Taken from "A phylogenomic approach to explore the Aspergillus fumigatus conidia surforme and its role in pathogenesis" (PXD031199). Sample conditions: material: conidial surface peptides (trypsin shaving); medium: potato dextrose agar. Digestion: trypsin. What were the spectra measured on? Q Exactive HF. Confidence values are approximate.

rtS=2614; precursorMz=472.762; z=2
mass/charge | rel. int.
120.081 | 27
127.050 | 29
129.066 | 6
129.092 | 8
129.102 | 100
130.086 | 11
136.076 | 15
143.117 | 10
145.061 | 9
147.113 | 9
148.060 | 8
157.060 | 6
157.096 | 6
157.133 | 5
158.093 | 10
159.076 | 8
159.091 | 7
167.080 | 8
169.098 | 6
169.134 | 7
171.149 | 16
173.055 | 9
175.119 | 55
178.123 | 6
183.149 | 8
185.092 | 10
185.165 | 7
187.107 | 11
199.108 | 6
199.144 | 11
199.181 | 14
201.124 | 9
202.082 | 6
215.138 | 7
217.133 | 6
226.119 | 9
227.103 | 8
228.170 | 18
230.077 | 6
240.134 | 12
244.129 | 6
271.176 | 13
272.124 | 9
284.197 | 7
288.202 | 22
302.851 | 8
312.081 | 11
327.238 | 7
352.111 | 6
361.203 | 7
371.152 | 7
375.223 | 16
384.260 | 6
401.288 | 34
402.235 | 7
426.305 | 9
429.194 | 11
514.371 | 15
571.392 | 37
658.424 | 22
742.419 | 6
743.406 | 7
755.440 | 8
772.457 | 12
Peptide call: GDNSGLLLR
ID confidence: confident
PTMs: none; Calculated monoisotopic mass: 943.5087 Da; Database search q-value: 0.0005; Residues the ladder does not order: G1-D2
Peaks accounted for:
  175.119 y1
  571.392 y5
  401.288 y3
  288.202 y2
  658.424 y6
  514.371 y4
  271.176 y2-NH3
  158.093 y1-NH3
  145.061 a2
  173.055 b2
  755.440 y7-NH3
  284.197 internal-GLL
  384.260 y3-NH3